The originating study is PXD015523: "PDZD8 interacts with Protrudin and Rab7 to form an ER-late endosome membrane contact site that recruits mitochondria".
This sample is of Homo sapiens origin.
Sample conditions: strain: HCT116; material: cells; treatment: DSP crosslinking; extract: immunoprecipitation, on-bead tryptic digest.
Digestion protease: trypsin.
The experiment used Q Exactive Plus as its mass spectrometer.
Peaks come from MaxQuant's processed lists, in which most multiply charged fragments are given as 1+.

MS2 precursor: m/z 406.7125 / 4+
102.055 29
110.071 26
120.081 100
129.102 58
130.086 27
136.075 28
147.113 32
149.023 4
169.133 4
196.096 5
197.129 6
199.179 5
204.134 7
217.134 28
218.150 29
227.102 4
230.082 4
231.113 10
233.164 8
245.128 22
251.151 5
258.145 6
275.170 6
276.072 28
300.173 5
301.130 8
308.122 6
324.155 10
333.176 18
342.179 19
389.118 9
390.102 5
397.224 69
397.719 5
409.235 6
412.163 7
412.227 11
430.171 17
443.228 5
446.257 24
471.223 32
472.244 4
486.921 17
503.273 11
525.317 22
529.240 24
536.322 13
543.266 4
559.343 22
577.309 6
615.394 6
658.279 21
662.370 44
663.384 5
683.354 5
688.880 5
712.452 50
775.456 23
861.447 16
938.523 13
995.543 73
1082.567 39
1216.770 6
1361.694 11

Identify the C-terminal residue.
K (lysine).

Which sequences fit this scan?
- FPPEASGYLHIGHAK (0.98)

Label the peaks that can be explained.
  147.113 y1
  218.150 y2
  412.227 y4
  525.317 y5
  662.370 y6
  775.456 y7
  938.523 y8
  995.543 y9
  1082.567 y10
  577.309 y11++
  245.128 b2
  342.179 b3
  471.223 b4
  129.102 y1-H2O
  130.086 y1-NH3
  1361.694 y13-H2O
  217.134 a2
  443.228 a4
  227.102 PE internal
  251.151 LH internal
  308.122 SGY internal
  324.155 PPE internal
  102.055 Imm-E
  110.071 Imm-H
  120.081 Imm-F
  136.075 Imm-Y

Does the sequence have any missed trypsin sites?
None were missed.

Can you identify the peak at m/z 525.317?
The peak at m/z 525.317 belongs to y5, i.e. the last 5 residues (IGHAK), charge 1+.